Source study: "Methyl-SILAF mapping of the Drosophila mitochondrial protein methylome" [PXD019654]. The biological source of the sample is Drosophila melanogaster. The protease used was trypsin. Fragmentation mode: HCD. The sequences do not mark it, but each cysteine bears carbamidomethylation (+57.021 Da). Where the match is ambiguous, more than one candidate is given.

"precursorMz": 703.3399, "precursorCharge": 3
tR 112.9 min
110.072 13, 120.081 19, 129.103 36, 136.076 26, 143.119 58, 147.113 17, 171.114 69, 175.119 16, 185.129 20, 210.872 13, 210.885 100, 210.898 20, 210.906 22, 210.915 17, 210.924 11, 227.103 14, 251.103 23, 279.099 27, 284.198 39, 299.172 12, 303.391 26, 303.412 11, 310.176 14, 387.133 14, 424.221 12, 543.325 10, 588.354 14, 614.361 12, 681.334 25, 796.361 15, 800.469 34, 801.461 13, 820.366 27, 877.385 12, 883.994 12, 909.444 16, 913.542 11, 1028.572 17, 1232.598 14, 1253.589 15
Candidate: AVLANPECPPQIDWANYK, carrying a sodium ion in place of a proton (+21.982 Da) at an undetermined site
P(correct): 90%
Other contenders: none
Observed mass: 2106.998 Da
Assignments: 171.114 -> b2 | 143.119 -> a2 | 284.198 -> b3 | 129.103 -> y1-H2O | 820.366 -> y13 2+ | 136.076 -> imm(Y) | 681.334 -> y5 | 147.113 -> y1 | 909.444 -> y7 | 796.361 -> y6 | 310.176 -> y2 | 877.385 -> b8 | 424.221 -> y3 | 299.172 -> int(LAN)